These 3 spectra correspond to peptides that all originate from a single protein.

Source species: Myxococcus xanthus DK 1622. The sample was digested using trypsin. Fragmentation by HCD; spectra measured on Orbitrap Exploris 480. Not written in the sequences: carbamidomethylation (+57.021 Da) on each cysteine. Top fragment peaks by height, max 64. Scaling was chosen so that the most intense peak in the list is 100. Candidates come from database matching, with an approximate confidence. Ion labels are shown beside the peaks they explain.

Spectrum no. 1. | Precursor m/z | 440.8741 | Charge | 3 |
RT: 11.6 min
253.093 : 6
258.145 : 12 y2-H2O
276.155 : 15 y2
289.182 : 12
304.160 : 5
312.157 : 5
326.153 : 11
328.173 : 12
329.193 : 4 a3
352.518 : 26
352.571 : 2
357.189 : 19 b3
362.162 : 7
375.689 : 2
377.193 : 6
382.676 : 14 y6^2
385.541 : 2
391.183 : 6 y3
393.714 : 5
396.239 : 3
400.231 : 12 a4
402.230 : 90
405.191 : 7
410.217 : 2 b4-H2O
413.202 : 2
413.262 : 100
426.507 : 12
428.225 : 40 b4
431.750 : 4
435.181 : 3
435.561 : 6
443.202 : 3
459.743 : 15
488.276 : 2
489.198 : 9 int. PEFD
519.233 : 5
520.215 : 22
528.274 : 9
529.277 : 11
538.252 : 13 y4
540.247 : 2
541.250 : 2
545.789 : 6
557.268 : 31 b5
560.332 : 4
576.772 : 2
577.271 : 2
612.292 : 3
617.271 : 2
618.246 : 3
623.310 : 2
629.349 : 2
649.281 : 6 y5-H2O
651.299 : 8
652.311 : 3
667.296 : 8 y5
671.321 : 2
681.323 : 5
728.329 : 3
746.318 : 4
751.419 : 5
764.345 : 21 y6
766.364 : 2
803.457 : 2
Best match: RAEAEPEFDEK (confident)

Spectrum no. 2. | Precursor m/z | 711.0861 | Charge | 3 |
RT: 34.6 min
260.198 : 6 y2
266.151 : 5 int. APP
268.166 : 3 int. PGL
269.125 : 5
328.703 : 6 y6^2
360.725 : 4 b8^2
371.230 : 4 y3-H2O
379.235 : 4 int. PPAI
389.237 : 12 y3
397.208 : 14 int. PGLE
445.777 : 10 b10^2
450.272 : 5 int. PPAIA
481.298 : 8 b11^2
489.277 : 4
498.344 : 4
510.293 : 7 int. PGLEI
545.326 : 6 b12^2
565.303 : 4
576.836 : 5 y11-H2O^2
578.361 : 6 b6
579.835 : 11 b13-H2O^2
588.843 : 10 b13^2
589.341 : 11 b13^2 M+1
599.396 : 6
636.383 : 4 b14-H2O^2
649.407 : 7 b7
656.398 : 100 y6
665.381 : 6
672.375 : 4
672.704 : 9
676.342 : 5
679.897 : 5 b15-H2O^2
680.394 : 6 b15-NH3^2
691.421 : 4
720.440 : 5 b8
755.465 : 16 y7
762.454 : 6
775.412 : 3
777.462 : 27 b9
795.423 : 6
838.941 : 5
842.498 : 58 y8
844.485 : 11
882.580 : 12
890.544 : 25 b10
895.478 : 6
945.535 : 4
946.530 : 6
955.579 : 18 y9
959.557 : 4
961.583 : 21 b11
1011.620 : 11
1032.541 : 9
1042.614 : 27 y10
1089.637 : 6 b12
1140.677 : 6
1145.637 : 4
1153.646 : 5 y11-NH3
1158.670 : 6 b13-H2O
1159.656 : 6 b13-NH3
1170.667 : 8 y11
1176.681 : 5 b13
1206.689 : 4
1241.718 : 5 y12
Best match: KAPPAIAAGLAQSLSVPGLEIK (confident)

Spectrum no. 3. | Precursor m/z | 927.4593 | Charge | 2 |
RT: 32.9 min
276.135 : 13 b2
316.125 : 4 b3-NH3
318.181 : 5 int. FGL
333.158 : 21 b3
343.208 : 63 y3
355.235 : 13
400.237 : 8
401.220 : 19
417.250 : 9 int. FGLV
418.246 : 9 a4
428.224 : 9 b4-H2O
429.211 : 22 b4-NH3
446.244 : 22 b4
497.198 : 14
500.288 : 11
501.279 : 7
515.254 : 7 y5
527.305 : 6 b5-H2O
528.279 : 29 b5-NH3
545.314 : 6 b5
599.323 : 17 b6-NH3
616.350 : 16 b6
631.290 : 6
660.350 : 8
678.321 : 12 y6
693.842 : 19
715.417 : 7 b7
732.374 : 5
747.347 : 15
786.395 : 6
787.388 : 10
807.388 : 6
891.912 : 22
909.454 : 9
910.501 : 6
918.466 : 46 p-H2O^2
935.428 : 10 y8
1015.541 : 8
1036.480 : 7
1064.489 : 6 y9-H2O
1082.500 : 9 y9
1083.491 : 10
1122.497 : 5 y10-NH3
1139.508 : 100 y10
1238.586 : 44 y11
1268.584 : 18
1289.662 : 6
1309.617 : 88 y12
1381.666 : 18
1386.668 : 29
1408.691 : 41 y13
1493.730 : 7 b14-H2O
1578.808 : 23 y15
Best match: QFGLVAVGFQEYGDPAR (confident)

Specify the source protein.
Arginine--tRNA ligase (argS, Q1D785).

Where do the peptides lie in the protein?
KAPPAIAAGLAQSLSVPGLEIK (55-76), QFGLVAVGFQEYGDPAR (168-184), RAEAEPEFDEK (201-211).

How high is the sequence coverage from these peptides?
The coverage comes to 50 of 573 residues, or 9%.